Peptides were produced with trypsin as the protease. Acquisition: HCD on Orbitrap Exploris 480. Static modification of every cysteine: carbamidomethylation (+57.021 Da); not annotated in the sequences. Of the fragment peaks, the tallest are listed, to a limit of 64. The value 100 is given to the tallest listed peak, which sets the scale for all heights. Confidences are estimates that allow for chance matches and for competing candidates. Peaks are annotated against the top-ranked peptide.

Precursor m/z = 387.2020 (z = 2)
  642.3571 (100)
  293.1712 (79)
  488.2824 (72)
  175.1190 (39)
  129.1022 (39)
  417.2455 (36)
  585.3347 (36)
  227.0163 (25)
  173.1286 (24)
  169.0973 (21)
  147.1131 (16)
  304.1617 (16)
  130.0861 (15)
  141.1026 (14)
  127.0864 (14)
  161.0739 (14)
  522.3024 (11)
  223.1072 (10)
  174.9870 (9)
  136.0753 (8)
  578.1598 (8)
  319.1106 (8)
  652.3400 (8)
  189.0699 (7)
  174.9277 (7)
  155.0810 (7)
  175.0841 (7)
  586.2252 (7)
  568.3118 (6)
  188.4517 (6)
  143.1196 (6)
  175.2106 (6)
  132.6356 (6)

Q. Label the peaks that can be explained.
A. 175.1190 -> y1, 304.1617 -> y2, 417.2455 -> y3, 488.2824 -> y4, 585.3347 -> y5, 293.1712 -> y5++, 642.3571 -> y6, 189.0699 -> b2, 568.3118 -> y5-NH3, 161.0739 -> a2, 127.0864 -> GP-CO internal, 141.1026 -> PA-CO internal, 155.0810 -> GP internal, 169.0973 -> PA internal

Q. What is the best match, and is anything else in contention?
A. MGPAIER
Reliability: 0.99
Other possibilities: n/a

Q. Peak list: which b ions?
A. b2.

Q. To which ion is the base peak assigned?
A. The ion observed at m/z 642.3571 is y6. It represents the last 6 residues (GPAIER), charge 1+.

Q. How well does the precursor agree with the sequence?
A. The computed m/z is 387.2024; the error is therefore -0.9 ppm.